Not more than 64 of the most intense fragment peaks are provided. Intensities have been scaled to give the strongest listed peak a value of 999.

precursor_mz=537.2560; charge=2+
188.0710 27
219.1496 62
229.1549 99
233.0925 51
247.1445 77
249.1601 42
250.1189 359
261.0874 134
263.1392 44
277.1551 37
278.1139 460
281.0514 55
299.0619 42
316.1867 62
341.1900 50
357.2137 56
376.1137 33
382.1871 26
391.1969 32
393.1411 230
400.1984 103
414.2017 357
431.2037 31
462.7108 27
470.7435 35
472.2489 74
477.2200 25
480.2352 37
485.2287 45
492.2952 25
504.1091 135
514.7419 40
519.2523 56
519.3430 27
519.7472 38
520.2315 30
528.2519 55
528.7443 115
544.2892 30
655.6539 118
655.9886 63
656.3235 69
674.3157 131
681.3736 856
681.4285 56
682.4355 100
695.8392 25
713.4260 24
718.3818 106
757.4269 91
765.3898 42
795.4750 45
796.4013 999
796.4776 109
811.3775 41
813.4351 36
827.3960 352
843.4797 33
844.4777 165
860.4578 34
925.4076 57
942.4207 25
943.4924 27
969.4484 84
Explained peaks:
796.40: y7
681.37: y6
278.11: b2
250.12: a2
393.14: b3
261.09: b2-NH3
674.32: b6
528.74: p-NH3^2
400.20: y3
528.25: p-H2O^2
341.19: y6^2
263.14: y2
811.38: b7
480.24: y8^2
376.11: b3-NH3
382.19: y3-H2O
Call: NYDPALHPF
Confidence: confident
Could also be: none
PTMs: none
Formula: C51H68N12O14
Monoisotopic mass: 1072.4978 Da
Error: -0.3 ppm
Cleavages seen: 5 of 8
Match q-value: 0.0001
From protein: DDB1- and CUL4-associated factor 13 (DCAF13, Q9NV06)
Residues: 27-35
Organism: Homo sapiens
Residues the ladder does not order: P4-L6, P8-F9

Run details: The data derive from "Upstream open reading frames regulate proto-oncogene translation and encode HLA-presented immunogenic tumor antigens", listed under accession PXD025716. Source organism: Homo sapiens. Sample details: material: CD34-enriched hematopoietic progenitor cells from mobilized blood; clinical group: benign (no hematological malignancy); extract: HLA class I peptides (W6/32 immunoaffinity); method: nano-LC-MS/MS, Orbitrap Fusion Lumos, CID, positive. No digest: the peptides were measured without adding a protease. These are CID spectra.